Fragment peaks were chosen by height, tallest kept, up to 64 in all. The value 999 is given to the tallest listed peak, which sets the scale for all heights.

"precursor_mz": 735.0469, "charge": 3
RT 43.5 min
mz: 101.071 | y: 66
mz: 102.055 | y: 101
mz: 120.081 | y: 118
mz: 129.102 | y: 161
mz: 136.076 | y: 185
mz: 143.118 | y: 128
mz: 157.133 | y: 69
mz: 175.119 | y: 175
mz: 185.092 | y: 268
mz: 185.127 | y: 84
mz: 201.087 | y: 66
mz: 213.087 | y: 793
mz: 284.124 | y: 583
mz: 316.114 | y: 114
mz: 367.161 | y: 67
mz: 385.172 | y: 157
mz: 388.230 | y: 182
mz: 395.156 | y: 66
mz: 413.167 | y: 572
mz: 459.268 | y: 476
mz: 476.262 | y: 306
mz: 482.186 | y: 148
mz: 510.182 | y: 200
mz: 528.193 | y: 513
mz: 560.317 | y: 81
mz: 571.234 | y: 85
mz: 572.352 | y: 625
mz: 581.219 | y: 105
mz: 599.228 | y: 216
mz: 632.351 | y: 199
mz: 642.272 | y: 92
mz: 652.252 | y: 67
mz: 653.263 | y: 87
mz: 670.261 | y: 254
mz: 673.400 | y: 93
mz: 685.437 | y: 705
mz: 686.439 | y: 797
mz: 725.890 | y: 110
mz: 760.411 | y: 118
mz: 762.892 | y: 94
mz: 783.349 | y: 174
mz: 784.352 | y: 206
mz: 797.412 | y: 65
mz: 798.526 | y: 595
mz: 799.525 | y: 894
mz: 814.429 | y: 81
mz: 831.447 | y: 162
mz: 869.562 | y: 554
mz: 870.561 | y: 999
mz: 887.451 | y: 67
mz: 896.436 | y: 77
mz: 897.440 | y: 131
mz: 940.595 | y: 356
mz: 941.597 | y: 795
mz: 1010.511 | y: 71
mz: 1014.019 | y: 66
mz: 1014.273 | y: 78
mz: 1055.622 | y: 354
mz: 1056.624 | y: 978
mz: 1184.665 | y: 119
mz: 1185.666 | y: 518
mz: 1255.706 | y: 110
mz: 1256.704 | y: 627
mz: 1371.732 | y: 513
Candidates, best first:
1. LAEVSSNIIDQCVAQGVPFGR, probability 0.90
Molecular formula: C95H155N27O31S
Error: +3.9 ppm
Explained intensity: 8%
Bond coverage: 7 of 20
Species: Akkermansia muciniphila
Neutral mass: 2202.119 Da
Stretches of unproven order: L1-A2, E3-I8, I9-V13, G16-V17, P18-G20
Annotated peaks: 101.071: Q immonium, 102.055: E immonium, 120.081: F immonium, 157.133: a2, 175.119: y1, 185.127: b2, 476.262: y4, 632.351: y6, 760.411: y7, 814.429: b8, 831.447: y8
Probable second peptide in the scan: VPDVKVVPDAEDAALLLANVR, charge 3, m/z 735.42; its peaks: 388.230: y3, 459.268: y4, 572.352: y5, 685.437: y6, 869.562: y8, 940.595: y9, 1055.622: y10, 1184.665: y11, 1255.706: y12

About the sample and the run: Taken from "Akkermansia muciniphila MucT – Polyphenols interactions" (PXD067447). The analysed material came from Akkermansia muciniphila ATCC BAA-835. The study examines how the gut bacterium Akkermansia muciniphila MucT adapts at the proteome level to dietary proanthocyanidins, with attention to iron acquisition and xenosiderophore uptake. Cultures were grown in basal medium with cranberry PACs, grape skin PACs, urolithin A or a vehicle control, in triplicate, and harvested after 12 and 21 hours. Recorded for this sample: strain: MucT (ATCC BAA-835); material: cells; medium: basal medium; treatment: vehicle control; time: 21 h. Digest: trypsin. Instrument: Orbitrap Exploris 480 (fragmentation by HCD).